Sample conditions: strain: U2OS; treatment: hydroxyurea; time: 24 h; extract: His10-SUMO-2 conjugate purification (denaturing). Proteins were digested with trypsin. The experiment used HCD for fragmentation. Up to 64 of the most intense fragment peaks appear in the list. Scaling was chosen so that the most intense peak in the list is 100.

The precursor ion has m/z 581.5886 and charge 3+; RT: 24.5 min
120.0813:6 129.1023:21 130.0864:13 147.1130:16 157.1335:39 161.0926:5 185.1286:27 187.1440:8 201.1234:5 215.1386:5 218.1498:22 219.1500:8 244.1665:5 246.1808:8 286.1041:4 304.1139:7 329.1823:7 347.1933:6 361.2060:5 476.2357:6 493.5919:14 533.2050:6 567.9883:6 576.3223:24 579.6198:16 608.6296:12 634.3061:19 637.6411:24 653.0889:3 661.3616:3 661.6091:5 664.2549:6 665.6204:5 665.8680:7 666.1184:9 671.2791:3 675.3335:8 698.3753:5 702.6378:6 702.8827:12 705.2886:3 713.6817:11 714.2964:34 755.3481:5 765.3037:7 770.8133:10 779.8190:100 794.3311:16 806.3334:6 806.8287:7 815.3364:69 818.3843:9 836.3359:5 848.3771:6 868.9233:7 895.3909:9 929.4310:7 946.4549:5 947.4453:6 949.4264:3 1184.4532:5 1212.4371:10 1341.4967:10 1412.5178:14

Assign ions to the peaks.
147.1130 y1 +K; 218.1498 y2 +A; 347.1933 y3 +E; 476.2357 y4 +E; 634.3061 y6 +GT; 794.3311 y7 +C[Carbamidomethyl]; 895.3909 y8 +T; 1184.4532 y10 +C[Carbamidomethyl]E; 714.2964 y12++ +SR; 779.8190 y13++ +M; 815.3364 y14++ +A; 185.1286 b2 +LA; 848.3771 b7; 949.4264 b8 +T; 129.1023 y1-H2O; 130.0864 y1-NH3; 201.1234 y2-NH3; 329.1823 y3-H2O; 705.2886 y12-H2O++; 770.8133 y13-H2O++; 806.3334 y14-H2O++; 806.8287 y14-NH3++; 157.1335 a2

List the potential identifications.
LAMSRC[Carbamidomethyl]ETC[Carbamidomethyl]GTEEAK, 0.99

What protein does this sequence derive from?
Box C/D snoRNA protein 1 (ZNHIT6, Q9NWK9), residues 215 to 229.

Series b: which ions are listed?
b2, b7 and b8.

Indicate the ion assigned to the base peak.
The peak at m/z 779.8190 is y13++: the last 13 residues (MSRCETCGTEEAK), charge 2+.

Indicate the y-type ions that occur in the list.
y1, y2, y3, y4, y6, y7, y8, y10, y12, y13 and y14.